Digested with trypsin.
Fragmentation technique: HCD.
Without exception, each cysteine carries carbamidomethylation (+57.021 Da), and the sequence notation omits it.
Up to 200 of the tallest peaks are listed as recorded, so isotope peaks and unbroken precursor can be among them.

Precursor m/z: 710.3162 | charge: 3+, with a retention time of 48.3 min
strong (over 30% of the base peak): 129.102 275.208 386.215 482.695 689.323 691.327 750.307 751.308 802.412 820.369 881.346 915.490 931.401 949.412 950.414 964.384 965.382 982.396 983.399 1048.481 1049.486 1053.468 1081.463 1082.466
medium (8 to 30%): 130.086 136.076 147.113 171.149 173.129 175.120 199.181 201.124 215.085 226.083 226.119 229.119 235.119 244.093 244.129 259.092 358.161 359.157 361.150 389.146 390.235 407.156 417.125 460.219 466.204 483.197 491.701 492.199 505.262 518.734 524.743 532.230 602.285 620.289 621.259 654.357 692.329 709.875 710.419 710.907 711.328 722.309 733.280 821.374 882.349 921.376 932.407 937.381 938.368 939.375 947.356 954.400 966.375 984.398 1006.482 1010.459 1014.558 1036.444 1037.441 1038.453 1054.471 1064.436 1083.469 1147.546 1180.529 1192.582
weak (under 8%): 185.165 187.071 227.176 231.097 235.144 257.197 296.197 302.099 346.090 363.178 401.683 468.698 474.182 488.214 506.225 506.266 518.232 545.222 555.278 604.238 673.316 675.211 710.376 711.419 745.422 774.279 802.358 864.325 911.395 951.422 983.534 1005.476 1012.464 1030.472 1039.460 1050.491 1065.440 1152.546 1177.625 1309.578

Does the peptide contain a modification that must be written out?
Yes, as follows: carbamylation on the N-terminus.

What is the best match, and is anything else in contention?
[Carbamyl]-YREEEMTVVEEADDDKK
Est. probability: 99%

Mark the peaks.
129.102 y1-H2O, 130.086 y1-NH3, 136.076 immonium Y, 147.113 y1, 173.129 TV-CO internal, 187.071 AD internal, 201.124 TV internal, 229.119 VE internal, 231.097 EE-CO internal, 244.129 y4-H2O^2, 257.197 y2-H2O, 259.092 EE internal, 275.208 y2, 302.099 ADD internal, 346.090 DDD internal, 358.161 VEE internal, 359.157 DDK internal, 363.178 b2, 390.235 y3, 401.683 y7-H2O^2, 417.125 ADDD internal, 466.204 y8-H2O^2, 474.182 DDDK internal, 482.695 b7-H2O^2, 483.197 b7-H2O^2 M+1, 491.701 b7^2, 492.199 b7^2 M+1, 505.262 y4, 506.266 y4 M+1, 524.743 y9^2, 532.230 b8-H2O^2, 602.285 y5-H2O, 604.238 b4-NH3, 620.289 y5, 621.259 b4, 673.316 y6-H2O, 691.327 y6, 692.329 y6 M+1, 722.309 a5, 733.280 b5-NH3, 750.307 b5, 751.308 b5 M+1, 802.358 y7-H2O, 820.369 y7, 821.374 y7 M+1, 864.325 b6-NH3, 881.346 b6, 882.349 b6 M+1, 931.401 y8-H2O, 932.407 y8-H2O M+1, 949.412 y8, 950.414 y8 M+1, 951.422 y8 M+2, 954.400 a7, 964.384 b7-H2O, 965.382 b7-H2O M+1, 982.396 b7, 983.399 b7 M+1, 984.398 b7 M+2, 1030.472 y9-H2O, 1048.481 y9, 1049.486 y9 M+1, 1050.491 y9 M+2, 1053.468 a8, 1054.471 a8 M+1, 1064.436 b8-NH3, 1065.440 b8-NH3 M+1, 1081.463 b8, 1082.466 b8 M+1, 1083.469 b8 M+2, 1147.546 y10, 1180.529 b9, 1309.578 b10
Another precursor seems to contribute: ENYVLLSTDGPGR (2+, m/z 710.86): 175.120 y1, 244.093 b2, 386.215 y4, 407.156 b3, 506.225 b4, 689.323 y7, 802.412 y8, 915.490 y9, 1014.558 y10, 1177.625 y11